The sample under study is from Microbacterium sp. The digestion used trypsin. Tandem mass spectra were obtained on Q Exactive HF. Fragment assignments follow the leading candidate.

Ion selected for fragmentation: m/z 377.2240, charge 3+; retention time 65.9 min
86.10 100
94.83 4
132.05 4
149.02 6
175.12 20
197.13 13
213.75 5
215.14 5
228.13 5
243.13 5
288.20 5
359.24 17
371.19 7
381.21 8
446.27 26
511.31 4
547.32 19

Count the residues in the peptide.
Its length is 11 residues.

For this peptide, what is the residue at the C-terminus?
Arginine [R].

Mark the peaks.
y1 +R: 175.12
y2 +I: 288.20
y3 +A: 359.24
y4 +S: 446.27
y5 +T: 547.32
b2 +EL: 243.13
b4-H2O: 381.21
a2: 215.14
int. VGA: 228.13
immonium L/I: 86.10

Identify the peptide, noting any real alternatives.
ELVGAITSAIR
ID confidence: 0.99

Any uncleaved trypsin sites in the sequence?
Missed sites: 0.

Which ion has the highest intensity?
The signal at m/z 86.10 corresponds to immonium L/I, namely the immonium ion of leucine or isoleucine.

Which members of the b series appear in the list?
b2.